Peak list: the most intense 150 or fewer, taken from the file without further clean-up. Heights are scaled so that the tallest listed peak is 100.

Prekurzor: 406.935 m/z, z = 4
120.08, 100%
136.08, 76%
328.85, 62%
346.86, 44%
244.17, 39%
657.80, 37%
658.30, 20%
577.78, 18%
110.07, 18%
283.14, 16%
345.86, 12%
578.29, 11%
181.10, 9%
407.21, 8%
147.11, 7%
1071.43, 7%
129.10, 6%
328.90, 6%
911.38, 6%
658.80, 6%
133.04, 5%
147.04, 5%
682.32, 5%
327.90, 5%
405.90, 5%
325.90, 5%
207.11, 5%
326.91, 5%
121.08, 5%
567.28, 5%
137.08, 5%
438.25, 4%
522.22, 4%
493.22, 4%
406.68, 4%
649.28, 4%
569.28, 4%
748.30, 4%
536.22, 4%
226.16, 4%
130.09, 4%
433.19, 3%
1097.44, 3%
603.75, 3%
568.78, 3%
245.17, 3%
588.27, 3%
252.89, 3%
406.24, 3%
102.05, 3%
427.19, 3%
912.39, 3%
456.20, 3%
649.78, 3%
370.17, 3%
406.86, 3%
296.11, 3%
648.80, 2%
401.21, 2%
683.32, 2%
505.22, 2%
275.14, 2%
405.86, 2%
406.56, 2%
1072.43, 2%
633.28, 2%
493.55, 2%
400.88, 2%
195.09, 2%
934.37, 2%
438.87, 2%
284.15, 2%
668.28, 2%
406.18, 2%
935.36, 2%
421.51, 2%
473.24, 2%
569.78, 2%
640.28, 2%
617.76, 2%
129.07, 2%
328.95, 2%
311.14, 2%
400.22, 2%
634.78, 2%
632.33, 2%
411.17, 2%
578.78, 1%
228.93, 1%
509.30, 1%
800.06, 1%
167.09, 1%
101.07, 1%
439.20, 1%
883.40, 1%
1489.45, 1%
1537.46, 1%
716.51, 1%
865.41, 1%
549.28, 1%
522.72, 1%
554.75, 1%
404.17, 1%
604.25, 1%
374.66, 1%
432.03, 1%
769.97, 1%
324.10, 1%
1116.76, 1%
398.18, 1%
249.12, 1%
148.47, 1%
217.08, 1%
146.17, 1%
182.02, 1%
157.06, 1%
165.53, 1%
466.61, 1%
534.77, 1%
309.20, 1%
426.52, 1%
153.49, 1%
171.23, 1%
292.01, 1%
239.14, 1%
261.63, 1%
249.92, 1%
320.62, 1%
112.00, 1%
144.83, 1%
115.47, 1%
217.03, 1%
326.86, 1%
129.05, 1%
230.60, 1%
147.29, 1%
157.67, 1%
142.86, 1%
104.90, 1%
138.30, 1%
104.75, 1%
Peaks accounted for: 120.08 immonium F; 136.08 immonium Y; 244.17 y2; 657.80 y11^2+; 658.30 y11^2+ iso1; 577.78 y10^2+; 110.07 immonium H; 283.14 a2; 147.11 y1; 129.10 y1-18; 658.80 y11^2+ iso2; 133.04 immonium C(cam); 682.32 y6; 121.08 immonium F iso1; 137.08 immonium Y iso1; 438.25 y4; 493.22 y12^3+; 649.28 y11-17^2+; 569.28 y10-18^2+ iso1; 226.16 y2-18; 130.09 y1-17; 568.78 y10-18^2+; 245.17 y2 iso1; 102.05 immonium E; 649.78 y11-17^2+ iso1; 370.17 y12^4+; 296.11 int. YC[Carbamidomethyl]-28; 648.80 y11-18^2+; 683.32 y6 iso1; 505.22 int. C[Carbamidomethyl]SRT; 275.14 y5-18^2+; 493.55 y12^3+ iso1; 195.09 int. GH; 438.87 y11^3+; 284.15 a2 iso1; 473.24 int. SRTQ; 569.78 y10-18^2+ iso2; 311.14 b2; 167.09 int. GH-28; 101.07 immonium Q; 439.20 y11^3+ iso1; 549.28 y5-18; 404.17 int. C[Carbamidomethyl]SR; 324.10 int. YC[Carbamidomethyl]
ID: FYC[Carbamidomethyl]SRTQN[Deamidated]EGHPK
Estimated confidence: very high
Modifications: carbamidomethylation on C3 and deamidation on N8
Molecular formula: C69H101N21O23S
Backbone bonds with an ion: 7 of 12
Source protein: Peptidyl-prolyl cis-trans isomerase FKBP7 (FKBP7, Q9Y680)
Residues: 71-83
Order taken from the database: S4-Q7, N8-E9, G10-H11

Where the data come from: Taxon: Homo sapiens. Protease used: trypsin. Fragmentation: HCD.